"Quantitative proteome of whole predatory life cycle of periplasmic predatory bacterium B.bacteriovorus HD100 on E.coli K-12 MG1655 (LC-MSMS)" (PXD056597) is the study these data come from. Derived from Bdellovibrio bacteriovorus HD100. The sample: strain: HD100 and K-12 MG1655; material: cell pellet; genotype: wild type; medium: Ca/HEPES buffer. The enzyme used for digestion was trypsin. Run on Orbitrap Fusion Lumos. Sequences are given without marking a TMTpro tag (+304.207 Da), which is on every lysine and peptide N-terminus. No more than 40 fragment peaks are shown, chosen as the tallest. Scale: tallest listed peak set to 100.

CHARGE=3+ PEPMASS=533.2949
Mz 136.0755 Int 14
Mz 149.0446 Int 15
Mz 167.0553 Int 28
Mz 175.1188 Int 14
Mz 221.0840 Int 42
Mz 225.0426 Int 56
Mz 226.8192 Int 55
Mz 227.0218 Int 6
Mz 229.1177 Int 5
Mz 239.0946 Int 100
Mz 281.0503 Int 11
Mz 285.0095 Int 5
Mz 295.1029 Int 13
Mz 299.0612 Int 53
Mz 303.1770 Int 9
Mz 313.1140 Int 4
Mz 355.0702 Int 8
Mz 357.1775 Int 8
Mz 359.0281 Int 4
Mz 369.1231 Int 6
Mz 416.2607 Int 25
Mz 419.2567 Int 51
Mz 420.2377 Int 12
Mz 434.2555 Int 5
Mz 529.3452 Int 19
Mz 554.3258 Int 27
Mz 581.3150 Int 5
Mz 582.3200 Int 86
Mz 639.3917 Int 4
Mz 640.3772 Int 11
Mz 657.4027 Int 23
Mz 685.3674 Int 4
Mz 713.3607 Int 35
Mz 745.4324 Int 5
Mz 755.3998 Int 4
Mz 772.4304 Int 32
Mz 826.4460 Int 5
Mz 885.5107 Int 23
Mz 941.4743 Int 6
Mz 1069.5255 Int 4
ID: NYMLDQLIQR
ID confidence: very strong, 99%
PTMs: only the fixed ones
Error: +0.6 ppm
Explained intensity: 49%
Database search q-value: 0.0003
Source protein: Sulfatase N-terminal domain-containing protein (Bd0476, Q6MQJ0)
Position in protein: 547-556
Organism: Bdellovibrio bacteriovorus
Annotated peaks: y1 175.1188 | y2 303.1770 | y3 416.2607 | y4 529.3452 | y5 657.4027 | y6 772.4304 | y7 885.5107 | b1 419.2567 | b2 582.3200 | b3 713.3607 | b4 826.4460 | b5 941.4743 | b6 1069.5255 | y5-NH3 640.3772 | y6-NH3 755.3998 | y7-H2O++ 434.2555 | a2 554.3258 | a3 685.3674 | int(LD) 229.1177 | int(LDQ) 357.1775 | Y immonium 136.0755